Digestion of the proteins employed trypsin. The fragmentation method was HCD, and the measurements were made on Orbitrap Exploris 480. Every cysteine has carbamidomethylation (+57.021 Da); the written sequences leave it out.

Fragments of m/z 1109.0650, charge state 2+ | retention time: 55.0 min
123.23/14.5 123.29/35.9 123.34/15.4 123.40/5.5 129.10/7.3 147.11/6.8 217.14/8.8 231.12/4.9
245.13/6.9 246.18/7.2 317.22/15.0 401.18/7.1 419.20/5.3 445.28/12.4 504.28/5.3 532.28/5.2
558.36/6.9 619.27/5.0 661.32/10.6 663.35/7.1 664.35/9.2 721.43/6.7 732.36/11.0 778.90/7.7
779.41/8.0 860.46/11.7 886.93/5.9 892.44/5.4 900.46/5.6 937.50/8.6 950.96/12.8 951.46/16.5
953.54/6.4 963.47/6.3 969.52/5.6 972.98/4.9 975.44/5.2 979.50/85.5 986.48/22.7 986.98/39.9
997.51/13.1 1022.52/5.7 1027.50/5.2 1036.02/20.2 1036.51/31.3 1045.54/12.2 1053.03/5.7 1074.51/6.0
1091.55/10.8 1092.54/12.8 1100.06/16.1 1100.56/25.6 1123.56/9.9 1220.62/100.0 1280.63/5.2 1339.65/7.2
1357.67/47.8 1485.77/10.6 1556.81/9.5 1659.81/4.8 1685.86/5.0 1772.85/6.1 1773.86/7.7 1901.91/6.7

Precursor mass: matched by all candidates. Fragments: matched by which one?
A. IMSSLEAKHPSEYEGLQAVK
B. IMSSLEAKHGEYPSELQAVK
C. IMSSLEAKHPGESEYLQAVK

Select C (IMSSLEAKHPGESEYLQAVK). Counting the matched b and y ions gives 25 for A, 23 for B and 27 for C.

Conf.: 0.99
Ions assigned: 129.10 -> y1-H2O | 147.11 -> y1 | 217.14 -> a2 | 245.13 -> b2 | 246.18 -> y2 | 317.22 -> y3 | 401.18 -> b4-H2O | 419.20 -> b4 | 445.28 -> y4 | 504.28 -> a5 | 532.28 -> b5 | 558.36 -> y5 | 661.32 -> b6 | 721.43 -> y6 | 732.36 -> b7 | 778.90 -> y14^2 | 779.41 -> y14^2+i | 860.46 -> b8 | 886.93 -> b16^2 | 937.50 -> y8 | 950.96 -> b17^2 | 951.46 -> b17^2+i | 969.52 -> a9 | 979.50 -> b9-H2O | 986.48 -> b18^2 | 986.98 -> b18^2+i | 997.51 -> b9 | 1027.50 -> b19-NH3^2 | 1036.02 -> b19^2 | 1036.51 -> b19^2+i | 1100.06 -> precursor-H2O^2 | 1100.56 -> precursor-NH3^2 | 1123.56 -> y10 | 1220.62 -> y11 | 1280.63 -> b12 | 1339.65 -> y12-H2O | 1357.67 -> y12 | 1485.77 -> y13 | 1556.81 -> y14 | 1685.86 -> y15 | 1772.85 -> b16 | 1773.86 -> b16+i